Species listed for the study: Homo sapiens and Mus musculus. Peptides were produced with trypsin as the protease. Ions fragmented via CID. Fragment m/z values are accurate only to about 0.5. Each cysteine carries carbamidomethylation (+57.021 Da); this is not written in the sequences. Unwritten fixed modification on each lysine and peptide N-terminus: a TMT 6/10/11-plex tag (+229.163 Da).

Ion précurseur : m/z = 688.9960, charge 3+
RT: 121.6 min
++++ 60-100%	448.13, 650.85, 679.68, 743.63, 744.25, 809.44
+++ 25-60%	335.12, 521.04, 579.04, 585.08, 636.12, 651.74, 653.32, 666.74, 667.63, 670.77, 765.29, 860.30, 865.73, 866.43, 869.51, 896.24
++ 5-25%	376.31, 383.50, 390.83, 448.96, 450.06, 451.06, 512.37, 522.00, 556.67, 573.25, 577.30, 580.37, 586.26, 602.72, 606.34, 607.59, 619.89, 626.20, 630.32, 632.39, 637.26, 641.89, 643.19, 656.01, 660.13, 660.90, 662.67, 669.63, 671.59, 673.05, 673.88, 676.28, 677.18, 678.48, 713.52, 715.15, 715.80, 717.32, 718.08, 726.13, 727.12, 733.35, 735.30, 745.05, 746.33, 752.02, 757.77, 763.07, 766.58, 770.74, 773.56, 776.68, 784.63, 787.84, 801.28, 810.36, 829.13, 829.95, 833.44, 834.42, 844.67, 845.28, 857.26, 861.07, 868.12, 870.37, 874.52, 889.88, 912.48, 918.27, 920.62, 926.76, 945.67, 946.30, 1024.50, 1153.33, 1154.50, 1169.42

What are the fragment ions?
y2 at 335.12; y3 at 448.13; y4 at 579.04; y5 at 636.12; y6 at 765.29; y7 at 896.24; y9 at 1153.33; y9^2 at 577.30; y15^2 at 889.88; b4 at 626.20; b7 at 912.48; b9 at 1169.42; b9^2 at 585.08; b10^2 at 650.85; b12^2 at 743.63; b13^2 at 809.44; b14^2 at 865.73; y3 M+1 at 448.96; y5 M+1 at 637.26

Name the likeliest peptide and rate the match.
GPELSAQEQMEGMLCR, high, 99%

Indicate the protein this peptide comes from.
Spectrin beta chain (Sptbn2, Q68FG2, Mus musculus), residues 2212 to 2227.